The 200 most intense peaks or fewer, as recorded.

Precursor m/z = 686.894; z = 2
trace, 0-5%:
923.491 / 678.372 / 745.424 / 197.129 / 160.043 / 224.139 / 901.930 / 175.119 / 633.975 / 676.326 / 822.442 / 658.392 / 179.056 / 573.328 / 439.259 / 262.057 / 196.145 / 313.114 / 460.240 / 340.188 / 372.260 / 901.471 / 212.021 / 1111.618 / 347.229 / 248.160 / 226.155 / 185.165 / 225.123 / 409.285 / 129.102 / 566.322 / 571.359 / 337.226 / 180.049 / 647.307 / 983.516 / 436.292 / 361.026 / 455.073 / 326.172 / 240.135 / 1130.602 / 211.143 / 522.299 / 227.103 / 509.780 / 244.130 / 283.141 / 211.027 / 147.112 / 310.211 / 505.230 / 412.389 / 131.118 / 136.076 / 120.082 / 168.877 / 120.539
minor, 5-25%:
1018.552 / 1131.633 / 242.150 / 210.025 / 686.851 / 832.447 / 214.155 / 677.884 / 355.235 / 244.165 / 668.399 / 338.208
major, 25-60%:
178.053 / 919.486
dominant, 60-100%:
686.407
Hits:
* QLLVSSSGTQKPK (prob. 99%)
Chemical formula: C59H105N17O20 | Monoisotopic mass: 1371.7722 Da | Intensity explained: 39% | Cleavages seen: 9 of 12 | Protein: Nucleolar protein 8 (Nol8, Q3UHX0) | Organism: Mus musculus
Interpreted peaks: [(147.112, "y1 +K"), (244.165, "y2 +P"), (372.260, "y3 +K"), (658.392, "y6 +GTQ"), (745.424, "y7 +S"), (832.447, "y8 +S"), (919.486, "y9 +S"), (460.240, "y9²⁺"), (1018.552, "y10 +V"), (509.780, "y10²⁺"), (1131.633, "y11 +L"), (566.322, "y11²⁺"), (242.150, "b2 +QL"), (355.235, "b3 +L"), (129.102, "y1-H2O"), (226.155, "y2-H2O"), (901.471, "y9-H2O"), (224.139, "b2-H2O"), (225.123, "b2-NH3"), (337.226, "b3-H2O"), (338.208, "b3-NH3"), (436.292, "b4-H2O"), (983.516, "b10-H2O"), (1111.618, "b11-H2O"), (214.155, "a2"), (677.884, "parent-H2O²⁺"), (678.372, "parent-NH3²⁺")]

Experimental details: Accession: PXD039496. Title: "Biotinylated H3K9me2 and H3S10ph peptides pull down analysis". The material is from Mus musculus. Recorded for this sample: strain: EGFP-SSC cell line; material: spermatogonial stem cell lysate; treatment: H3S10ph peptide bait; time: 48 h differentiation co-culture; extract: biotin-streptavidin peptide pull-down, on-bead digest. The sample was digested using trypsin. Instrument for these spectra: Orbitrap Fusion Lumos. Note that fragments of known charge are reported as if singly charged.